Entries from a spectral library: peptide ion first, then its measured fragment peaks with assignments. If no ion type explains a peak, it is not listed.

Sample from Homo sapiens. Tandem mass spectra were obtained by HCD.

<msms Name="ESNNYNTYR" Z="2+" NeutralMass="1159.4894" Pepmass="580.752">
<productMz>84.045 87.056 102.055 136.076 175.119 184.071 188.102 189.086 199.071 202.083 216.098 217.081 229.093 265.119 313.114 338.182 421.217 427.158 428.142 439.230 535.265 536.247 553.273 590.221 699.314 716.336 813.351 830.378 927.401 944.419 1031.452</productMz>
<relInt>27 37 31 29 44 10 7 17 32 9 8 7 10 7 13 30 6 12 7 52 11 19 100 12 6 72 11 41 10 28 7</relInt>
<label>"immonium E-H2O" "immonium N" "a1" "immonium Y" "y1" "SN-H2O internal" "NT-CO internal" "a2" "b2-H2O" "SN internal" "NT internal" "b2" "NN internal" "TY internal" "b3-H2O" "y2" "y3-H2O" "b4-H2O" "b4-NH3" "y3" "y4-H2O" "y4-NH3" "y4" "b5-H2O" "y5-NH3" "y5" "y6-NH3" "y6" "y7-NH3" "y7" "y8"</label>
</msms>
ID confidence: very high

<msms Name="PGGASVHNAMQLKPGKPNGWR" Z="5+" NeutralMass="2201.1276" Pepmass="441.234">
<productMz>110.072 127.087 155.082 158.092 175.120 186.088 186.124 212.103 242.187 252.110 260.106 283.141 283.177 303.654 304.501 315.162 352.161 360.676 370.172 379.210 396.194 407.720 418.222 451.233 456.247 461.714 520.296 525.744 532.262 532.955 578.642 629.317 632.357 640.866 706.385 706.887 798.927 814.435 911.486 922.424 1050.486</productMz>
<relInt>23 5 9 5 10 8 15 6 5 5 4 9 18 10 7 13 6 12 7 9 30 6 12 5 100 8 19 13 10 8 16 73 7 5 4 5 5 13 31 10 4</relInt>
<label>"immonium H" "a2" "b2" "y1-NH3" "y1" "NA internal" "GK internal" "b3" "LK internal" "HN internal" "MQ internal" "b4" "KPG internal" "b7 2+" "y8 3+" "y5 2+" "b5-H2O" "b8 2+" "b5" "y6 2+" "b9 2+" "y7 2+" "y3" "b6-H2O" "y8 2+" "b10 2+" "y9 2+" "b11 2+" "y4" "y14 3+" "y15 3+" "y5" "y11-NH3 2+" "y11 2+" "y12 2+" "y12 2+ 13C" "y14 2+" "y7" "y8" "b10" "b11"</label>
</msms>
ID confidence: very high

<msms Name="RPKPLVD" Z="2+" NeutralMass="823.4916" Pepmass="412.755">
<productMz>134.045 233.114 237.135 240.159 254.162 296.701 310.214 337.230 339.240 346.235 364.247 382.257 403.749 438.308 443.252 564.400 571.346 592.395 663.469 691.470</productMz>
<relInt>10 48 8 8 73 26 7 7 11 61 9 45 10 20 15 54 6 100 5 12</relInt>
<label>"y1" "y2" "b2-NH3" "b4 2+" "b2" "b5 2+" "PLV internal" "b6-H2O 2+" "KPL internal" "b6 2+" "b3-H2O" "b3" "prec-H2O 2+" "KPLV internal" "y4" "a5" "y5" "b5" "a6" "b6"</label>
</msms>
ID confidence: high

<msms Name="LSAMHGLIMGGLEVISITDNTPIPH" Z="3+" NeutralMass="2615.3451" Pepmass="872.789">
<productMz>110.072 156.077 173.129 183.113 201.124 228.134 235.119 243.133 253.130 357.177 463.267 534.771 564.315 591.313 655.834 660.348 678.358 696.362 705.368 710.367 775.375 793.384 796.421 805.430 823.451 876.421 877.413 894.432 954.490 989.504 990.501 1007.516 1011.517 1068.534 1076.539 1077.537 1094.548 1181.618 1189.622 1190.628 1207.633 1310.660 1409.729</productMz>
<relInt>11 20 7 6 9 6 50 10 100 10 50 6 19 9 43 8 18 7 28 19 8 46 14 8 25 19 18 95 16 8 8 33 6 18 21 26 70 12 8 8 23 21 13</relInt>
<label>"immonium H" "y1" "a2" "b2-H2O" "b2" "GGL internal" "y2-H2O" "LE internal" "y2" "GGLE internal" "y4" "b11 2+" "y5" "b12 2+" "b13 2+" "y6-H2O" "y6" "b14-H2O 2+" "b14 2+" "b7" "y7-H2O" "y7" "b16-H2O 2+" "b16 2+" "b8" "y8-H2O" "y8-NH3" "y8" "b9" "y9-H2O" "y9-H2O 13C" "y9" "b10" "b11" "y10-H2O" "y10-H2O 13C" "y10" "b12" "y11-H2O" "y11-H2O 13C" "y11" "b13" "b14"</label>
</msms>
ID confidence: very high

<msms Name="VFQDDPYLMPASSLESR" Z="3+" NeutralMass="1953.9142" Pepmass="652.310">
<productMz>120.081 136.076 141.102 169.097 175.119 219.149 233.129 247.145 256.129 261.124 262.151 359.121 374.206 376.152 391.195 414.715 423.719 489.240 504.278 506.190 587.249 591.308 605.257 678.341 702.307 749.382 828.425 829.414 837.382 846.432 865.372 977.470 978.457 1109.499</productMz>
<relInt>16 20 12 14 3 7 3 1 4 4 15 3 7 3 6 4 27 7 8 3 1 12 4 38 5 14 4 2 1 100 24 7 37 10</relInt>
<label>"immonium F" "immonium Y" "PA-CO internal" "PA internal" "y1" "a2" "PY-CO internal" "b2" "PAS internal" "PY internal" "y2" "QDD internal" "PYL internal" "DPY internal" "y3" "y8-H2O 2+" "y8 2+" "y9 2+" "y4" "FQDD internal" "b5-H2O" "y5" "b5" "y6" "b6" "y7" "y8-H2O" "y8-NH3" "a7" "y8" "b7" "y9" "b8" "b9"</label>
</msms>
ID confidence: very high

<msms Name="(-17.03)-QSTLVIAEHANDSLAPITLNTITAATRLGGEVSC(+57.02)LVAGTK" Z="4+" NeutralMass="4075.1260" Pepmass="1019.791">
<productMz>147.113 183.149 211.144 294.181 305.182 312.192 376.219 385.208 395.192 413.203 475.288 484.277 512.272 539.321 625.356 666.315 675.320 722.856 767.385 809.932 835.435 845.453 848.468 872.145 895.975 952.519 962.494 1003.041 1033.530 1051.062 1051.556 1060.063 1116.605 1158.624 1167.130 1188.965 1223.671 1262.600 1263.679 1272.207 1307.725 1331.626 1349.634 1444.705 1462.720 1533.754</productMz>
<relInt>6 29 16 21 10 19 19 16 5 37 5 8 47 6 18 9 17 10 5 8 8 12 44 8 30 20 5 15 6 4 8 39 20 9 36 6 9 8 15 100 13 25 22 9 15 60</relInt>
<label>"y1" "PI-CO internal" "PI internal" "PIT-H2O internal" "y3" "PIT internal" "y4" "a4" "b4-H2O" "b4" "y5" "a5" "b5" "PITLN internal" "b6" "b13-H2O 2+" "b13 2+" "b14-H2O 2+" "b15 2+" "y16 2+" "y8" "y17 2+" "y25 3+" "y26 3+" "y18 2+" "y19 2+" "b9" "y20 2+" "b10" "y21-H2O 2+" "y21-NH3 2+" "y21 2+" "y22 2+" "y23-NH3 2+" "y23 2+" "y35 3+" "y24 2+" "b12" "y25-NH3 2+" "y25 2+" "y26 2+" "b13-H2O" "b13" "b14-H2O" "b14" "b15"</label>
</msms>
ID confidence: very high